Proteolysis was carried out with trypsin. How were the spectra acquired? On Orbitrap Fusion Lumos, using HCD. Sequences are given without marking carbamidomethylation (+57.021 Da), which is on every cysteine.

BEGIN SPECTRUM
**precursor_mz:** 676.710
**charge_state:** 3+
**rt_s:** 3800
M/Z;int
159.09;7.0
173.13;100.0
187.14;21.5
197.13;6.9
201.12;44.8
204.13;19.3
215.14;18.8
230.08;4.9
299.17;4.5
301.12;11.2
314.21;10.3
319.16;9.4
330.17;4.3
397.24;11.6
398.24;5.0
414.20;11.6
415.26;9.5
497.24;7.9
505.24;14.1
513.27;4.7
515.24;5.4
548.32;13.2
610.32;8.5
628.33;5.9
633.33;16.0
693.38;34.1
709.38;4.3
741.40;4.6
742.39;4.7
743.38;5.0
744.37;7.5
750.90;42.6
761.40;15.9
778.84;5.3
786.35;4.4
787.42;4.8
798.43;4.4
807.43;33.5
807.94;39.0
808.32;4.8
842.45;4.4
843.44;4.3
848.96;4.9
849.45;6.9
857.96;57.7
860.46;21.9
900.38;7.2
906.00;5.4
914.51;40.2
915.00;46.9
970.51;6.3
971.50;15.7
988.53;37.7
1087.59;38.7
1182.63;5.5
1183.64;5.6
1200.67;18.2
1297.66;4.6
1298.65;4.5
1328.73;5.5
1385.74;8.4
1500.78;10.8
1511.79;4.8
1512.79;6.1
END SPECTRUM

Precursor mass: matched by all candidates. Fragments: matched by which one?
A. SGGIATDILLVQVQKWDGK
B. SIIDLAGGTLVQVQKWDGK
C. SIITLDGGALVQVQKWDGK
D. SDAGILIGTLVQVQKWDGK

SIITLDGGALVQVQKWDGK, labeled C.

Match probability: 0.99
Matched peaks: {"a2": 173.13, "y16(2+)": 857.96, "b2": 201.12, "y14(2+)": 750.90, "y17(2+)": 914.51, "y15(2+) iso1": 807.94, "y9": 1087.59, "y8": 988.53, "y13(2+)": 693.38, "y15(2+)": 807.43, "y7": 860.46, "internal-IT-CO": 187.14, "y2": 204.13, "internal-IT": 215.14, "y10": 1200.67, "y5": 633.33, "y6": 761.40, "y8-NH3": 971.50, "y4": 505.24, "b4-H2O": 397.24, "internal-DGGA": 301.12, "y14": 1500.78, "b3": 314.21, "b4": 415.26, "y3": 319.16, "y13": 1385.74, "y6-NH3": 744.37, "immonium W": 159.09, "y16-NH3(2+)": 849.45, "internal-IT-H2O": 197.13, "y8-H2O": 970.51, "y10-NH3": 1183.64, "y12": 1328.73, "y6-H2O": 743.38, "y16-H2O(2+)": 848.96, "internal-DGG": 230.08, "y14-NH3(2+)": 742.39, "internal-GGAL": 299.17, "y15-H2O(2+)": 798.43, "y7-H2O": 842.45, "internal-TLD": 330.17, "y7-NH3": 843.44}